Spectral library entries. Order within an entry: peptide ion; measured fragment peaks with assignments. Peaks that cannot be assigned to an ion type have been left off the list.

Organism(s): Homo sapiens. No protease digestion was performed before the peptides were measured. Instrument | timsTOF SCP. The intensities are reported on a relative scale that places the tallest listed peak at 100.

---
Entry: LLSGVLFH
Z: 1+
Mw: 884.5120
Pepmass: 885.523
mzs: [303.1490,357.2180,371.2380,416.2310,442.3050,470.3010,515.3030,555.3890,565.3690,572.3160,583.3790,584.3730,641.3440,659.3530,702.4590,730.4560,867.5070]
intensities: [61,66,13,100,50,74,26,48,18,16,45,10,13,75,22,35,28]
assignment: ["y2","internal-LSGV","b4","y3","a5","b5","y4","a6","b6-18","y5","b6","b6 M+1","y6-18","y6","a7","b7","prec-18"]
Posterior probability: 99%

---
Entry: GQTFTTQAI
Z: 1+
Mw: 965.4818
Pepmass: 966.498
mzs: [402.2060,416.1970,432.2520,517.2460,518.2450,535.2560,618.2900,636.3010,680.3620,746.3500,764.3420,817.3970,835.3990,949.4770]
intensities: [31,45,38,22,36,27,72,100,25,72,46,82,42,41]
assignment: ["internal-TTQA","b4-18","y4","b5-18","b5-17","b5","b6-18","b6","y6","b7-18","b7","b8-18","b8","prec-17"]
Posterior probability: 99%

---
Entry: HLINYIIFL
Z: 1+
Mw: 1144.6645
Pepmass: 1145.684
mzs: [251.1530,278.1190,364.2360,391.2000,450.2850,460.2620,478.2780,504.2870,613.3450,641.3430,726.4300,754.4250,782.4380,839.5190,850.4850,867.5140,1014.5860]
intensities: [21,4,11,24,6,6,37,10,40,100,24,73,4,7,6,32,9]
assignment: ["b2","internal-NY","b3","internal-INY","a4","b4-18","b4","internal-LINY","a5","b5","a6","b6","y6","a7","b7-17","b7","b8"]
Posterior probability: 99%

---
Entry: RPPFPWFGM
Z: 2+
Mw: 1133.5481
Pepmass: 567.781
mzs: [354.1490,470.2890,498.2850,595.3380,637.2830,781.4180,928.4850,985.5110]
intensities: [7,12,65,7,34,100,84,77]
assignment: ["y3","a4","b4","b5","y5","b6","b7","b8"]
Posterior probability: 99%

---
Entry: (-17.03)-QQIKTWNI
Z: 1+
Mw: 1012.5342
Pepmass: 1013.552
mzs: [288.1380,481.2780,529.3160,533.2760,554.3320,564.3170,582.3250,643.3580,644.3370,661.3690,740.4050,750.3890,768.4050,774.4500,865.4280,882.4480,995.5330]
intensities: [8,15,10,7,26,35,100,9,19,70,24,31,76,19,29,46,28]
assignment: ["internal-TW","b4","internal-IKTW","y4","a5","b5-18","b5","y5-18","y5-17","y5","a6","b6-18","b6","y6","b7-17","b7","prec-18"]
Posterior probability: 99%